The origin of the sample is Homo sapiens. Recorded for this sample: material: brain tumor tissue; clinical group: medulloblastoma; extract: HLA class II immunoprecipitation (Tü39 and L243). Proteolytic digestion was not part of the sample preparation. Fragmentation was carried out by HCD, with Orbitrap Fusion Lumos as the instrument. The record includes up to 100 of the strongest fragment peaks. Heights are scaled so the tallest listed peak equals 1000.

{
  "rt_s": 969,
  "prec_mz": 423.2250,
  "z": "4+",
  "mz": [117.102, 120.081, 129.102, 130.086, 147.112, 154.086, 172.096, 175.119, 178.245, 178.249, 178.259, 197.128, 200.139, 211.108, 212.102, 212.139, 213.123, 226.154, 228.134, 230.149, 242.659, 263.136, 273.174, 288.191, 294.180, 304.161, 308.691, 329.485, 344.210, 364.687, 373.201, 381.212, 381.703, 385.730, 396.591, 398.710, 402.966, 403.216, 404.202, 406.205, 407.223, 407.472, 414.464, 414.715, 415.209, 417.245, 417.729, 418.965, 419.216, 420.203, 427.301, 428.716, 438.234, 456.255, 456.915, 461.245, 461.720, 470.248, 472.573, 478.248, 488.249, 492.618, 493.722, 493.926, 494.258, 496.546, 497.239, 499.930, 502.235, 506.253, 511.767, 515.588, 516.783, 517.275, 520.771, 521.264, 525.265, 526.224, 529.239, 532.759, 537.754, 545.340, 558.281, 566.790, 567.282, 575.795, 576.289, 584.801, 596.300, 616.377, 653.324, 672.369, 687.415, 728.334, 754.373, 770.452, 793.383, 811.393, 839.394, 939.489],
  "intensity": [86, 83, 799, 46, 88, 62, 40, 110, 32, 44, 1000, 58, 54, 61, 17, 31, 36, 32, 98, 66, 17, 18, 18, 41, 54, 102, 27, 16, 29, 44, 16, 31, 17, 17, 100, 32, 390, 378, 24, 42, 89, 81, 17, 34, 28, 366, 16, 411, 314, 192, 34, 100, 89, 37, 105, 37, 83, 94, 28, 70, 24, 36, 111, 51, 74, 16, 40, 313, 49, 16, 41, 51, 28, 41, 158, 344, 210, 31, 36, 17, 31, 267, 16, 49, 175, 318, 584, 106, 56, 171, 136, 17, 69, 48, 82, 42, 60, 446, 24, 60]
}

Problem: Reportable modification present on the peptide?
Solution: Yes. Modification entry: oxidation on M8.

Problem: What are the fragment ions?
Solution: p-17^4 at 418.965, y3 at 417.245, y13^3 at 521.264, p-17^4 13C at 419.216, y4 at 545.340, b7-17^2 at 420.203, y5 at 616.377, b8-17^2 at 493.722, y1 at 175.119, y2 at 304.161, b7^2 at 428.716, p-64^4 at 407.223, p-64^4 13C at 407.472, y12^3 at 478.248, y6 at 687.415, a2 at 230.149, b8^2 at 502.235, b6^2 at 364.687, y7-64 at 770.452, y9^2 at 517.275, b9-17^2 at 529.239, b9^2 at 537.754, y6^2 at 344.210, y5^2 at 308.691, b7-17 at 839.394, y4^2 at 273.174, y7-64^2 at 385.730, y7^2 at 417.729

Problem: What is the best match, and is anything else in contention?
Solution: KENREAQM[Oxidation]AAKLER
How sure: almost certain, 99%
Close rivals: -

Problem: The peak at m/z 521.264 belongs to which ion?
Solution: That peak, m/z 521.264, is y13^3: the last 13 residues (ENREAQMAAKLER), charge 3+.

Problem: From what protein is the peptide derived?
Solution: Stathmin (STMN1, P16949), residues 109 to 122.

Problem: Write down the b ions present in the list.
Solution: b6, b7, b8 and b9.